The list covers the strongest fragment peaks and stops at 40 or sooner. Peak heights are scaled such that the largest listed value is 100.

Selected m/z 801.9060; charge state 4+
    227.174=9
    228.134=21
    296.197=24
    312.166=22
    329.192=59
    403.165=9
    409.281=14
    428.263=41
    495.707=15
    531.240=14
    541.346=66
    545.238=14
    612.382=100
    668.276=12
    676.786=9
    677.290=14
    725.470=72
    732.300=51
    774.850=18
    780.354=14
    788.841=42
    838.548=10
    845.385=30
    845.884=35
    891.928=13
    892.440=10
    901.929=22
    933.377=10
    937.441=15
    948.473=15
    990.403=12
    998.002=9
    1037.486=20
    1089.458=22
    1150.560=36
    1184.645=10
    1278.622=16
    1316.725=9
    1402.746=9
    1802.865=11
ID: DHHGNSGLDGVMDQLLIAFGC[+57.0215]EILAIVPGR
Confidence in the match: high
Theoretical neutral mass: 3203.5856 Da
Intensity explained: 73%
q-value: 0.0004
Protein's organism: Cupriavidus metallidurans
Neutral mass: 3203.595 Da
Residues whose order the peaks leave open: D1-D9, M12-D13, G20-E22, P28-R30
Explained peaks:
    227.174=9 = internal-LL
    228.134=21 = unassigned
    296.197=24 = unassigned
    312.166=22 = y3-NH3
    329.192=59 = y3
    403.165=9 = internal-C[+57.0215]EI
    409.281=14 = unassigned
    428.263=41 = y4
    495.707=15 = b10++
    531.240=14 = unassigned
    541.346=66 = y5
    545.238=14 = b11++
    612.382=100 = y6
    668.276=12 = b13++
    676.786=9 = unassigned
    677.290=14 = unassigned
    725.470=72 = y7
    732.300=51 = b14++
    774.850=18 = unassigned
    780.354=14 = unassigned
    788.841=42 = b15++
    838.548=10 = y8
    845.385=30 = b16++
    845.884=35 = b16++ 13C
    891.928=13 = unassigned
    892.440=10 = unassigned
    901.929=22 = b17++
    933.377=10 = b9
    937.441=15 = b18++
    948.473=15 = unassigned
    990.403=12 = b10
    998.002=9 = unassigned
    1037.486=20 = unassigned
    1089.458=22 = b11
    1150.560=36 = unassigned
    1184.645=10 = y11
    1278.622=16 = unassigned
    1316.725=9 = unassigned
    1402.746=9 = y13
    1802.865=11 = b17

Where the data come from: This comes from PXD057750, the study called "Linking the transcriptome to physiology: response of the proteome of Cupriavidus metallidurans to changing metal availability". Sample: Cupriavidus metallidurans CH34. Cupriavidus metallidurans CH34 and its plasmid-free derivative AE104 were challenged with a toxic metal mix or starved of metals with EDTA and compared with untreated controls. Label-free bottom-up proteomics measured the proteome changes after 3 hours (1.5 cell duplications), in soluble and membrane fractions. Recorded for this sample: medium: Tris-buffered mineral salt medium with sodium gluconate. The digesting enzyme was trypsin. Fragment spectra were generated by HCD and measured on Orbitrap Exploris 480.